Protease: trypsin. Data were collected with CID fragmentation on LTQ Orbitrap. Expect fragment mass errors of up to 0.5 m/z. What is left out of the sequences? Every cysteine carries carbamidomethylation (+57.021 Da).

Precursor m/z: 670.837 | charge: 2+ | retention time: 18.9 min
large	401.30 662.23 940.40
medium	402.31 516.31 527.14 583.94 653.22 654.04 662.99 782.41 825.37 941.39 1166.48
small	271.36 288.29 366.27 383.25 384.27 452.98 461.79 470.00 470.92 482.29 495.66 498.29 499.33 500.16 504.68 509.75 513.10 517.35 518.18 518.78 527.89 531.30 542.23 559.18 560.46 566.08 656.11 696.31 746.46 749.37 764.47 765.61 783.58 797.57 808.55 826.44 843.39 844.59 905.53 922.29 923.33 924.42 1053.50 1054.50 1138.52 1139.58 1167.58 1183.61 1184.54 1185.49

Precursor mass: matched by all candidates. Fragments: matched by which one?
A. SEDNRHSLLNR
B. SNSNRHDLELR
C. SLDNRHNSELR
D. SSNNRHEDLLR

Option D, SSNNRHEDLLR. Counting the matched b and y ions gives 6 for A, 11 for B, 8 for C and 14 for D.

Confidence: very strong
Assigned peaks:
b8	940.40
prec-H2O(2+)	662.23
y3	401.30
b8 iso1	941.39
y4	516.31
b7	825.37
y6	782.41
b9(2+) or y8(2+)	527.14
b10 or y9	1166.48
y3 iso1	402.31
y9(2+) or b10(2+)	583.94
b8-NH3	923.33
b5	559.18
b6	696.31
b8-H2O	922.29
b9	1053.50
y6-H2O	764.47
b8-NH3 iso1	924.42
y6 iso1	783.58
b7 iso1	826.44
y4 iso1	517.35
y7(2+)	470.00
y4-NH3	499.33
y6-H2O iso1	765.61
b9 iso1	1054.50